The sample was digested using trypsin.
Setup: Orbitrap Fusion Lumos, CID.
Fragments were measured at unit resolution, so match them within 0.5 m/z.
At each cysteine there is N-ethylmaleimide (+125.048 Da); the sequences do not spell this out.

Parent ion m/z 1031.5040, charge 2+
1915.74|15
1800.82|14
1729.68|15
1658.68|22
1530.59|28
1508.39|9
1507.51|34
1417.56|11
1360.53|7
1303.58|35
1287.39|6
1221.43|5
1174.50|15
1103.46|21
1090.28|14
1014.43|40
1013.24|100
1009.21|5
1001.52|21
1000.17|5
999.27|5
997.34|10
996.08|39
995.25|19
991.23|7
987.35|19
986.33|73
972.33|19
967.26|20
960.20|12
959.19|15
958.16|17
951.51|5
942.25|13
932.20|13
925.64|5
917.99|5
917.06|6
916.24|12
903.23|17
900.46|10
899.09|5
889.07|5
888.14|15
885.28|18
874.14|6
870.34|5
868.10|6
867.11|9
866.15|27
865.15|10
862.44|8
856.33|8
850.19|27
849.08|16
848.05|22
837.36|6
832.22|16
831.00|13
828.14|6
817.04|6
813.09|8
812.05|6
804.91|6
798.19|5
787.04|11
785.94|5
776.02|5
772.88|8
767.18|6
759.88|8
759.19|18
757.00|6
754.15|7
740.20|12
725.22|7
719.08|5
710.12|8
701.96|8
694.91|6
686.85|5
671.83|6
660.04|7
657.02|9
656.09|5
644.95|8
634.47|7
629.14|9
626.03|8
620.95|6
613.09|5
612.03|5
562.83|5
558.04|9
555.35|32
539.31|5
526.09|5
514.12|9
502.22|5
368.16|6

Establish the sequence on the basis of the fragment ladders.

Given a precursor m/z of 1031.5040 and a charge of 2+, the neutral mass equals 2060.993 Da.

y fragments, read from the C-terminus, starting with one water and one proton (19.018):
y(n) 759.19: +740.17 = a gap, not read here
y(n) 888.14: +128.95 = E
y(n) 1090.28: +202.14 = a gap, perhaps A + M, or D + S, or T + T
y(n) 1221.43: +131.15 = M
y(n) 1507.51: +286.08 = a gap, not read here
MH+ minus the last y ion: 554.49 = a gap, not read here

From the N-terminus, the b series, with one proton (1.007) as its origin:
b(n) 555.35: +554.34 = a gap, not read here
b(n) 626.03: +70.68 = A
b(n) 740.20: +114.17 = N
b(n) 972.33: +232.13 = a gap, perhaps M + T
b(n) 1103.46: +131.13 = M
b(n) 1174.50: +71.04 = A
b(n) 1303.58: +129.08 = E
b(n) 1360.53: +56.95 = G
b(n) 1417.56: +57.03 = G
b(n) 1530.59: +113.03 = L/I
b(n) 1658.68: +128.09 = K/Q
b(n) 1729.68: +71.00 = A
b(n) 1800.82: +71.14 = A
b(n) 1915.74: +114.92 = D
MH+ less water exceeds the last b ion by 128.25, corresponding to K/Q

From b 740.20, y 1221.43 and the neutral mass: 101.38 = T

The steps fix {554.34}ANTMMAEGGL(K/Q)AAD(K/Q), where a mass stands for residues that they leave open. Leu and Ile weigh the same, so both are written L.

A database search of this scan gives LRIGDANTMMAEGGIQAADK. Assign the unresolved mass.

- LRIGD: calculated 554.318, observed 554.34
The peptide's calculated mass is 2060.998 Da.

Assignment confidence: confident, 99%
Peak labels: {"b12": 1303.58, "y15": 1507.51, "b5": 555.35, "b15": 1530.59, "b16": 1658.68, "b10": 1103.46, "b9": 972.33, "y8": 759.19, "y9": 888.14, "b11": 1174.50, "b19": 1915.74, "b17": 1729.68, "y11": 1090.28, "b18": 1800.82, "y10-NH3": 942.25, "b7": 740.20, "b14": 1417.56, "y15 iso1": 1508.39, "y5-H2O": 514.12, "b6": 626.03, "y15²⁺": 754.15, "b13": 1360.53, "y9-H2O": 870.34, "y9 iso1": 889.07, "y12": 1221.43}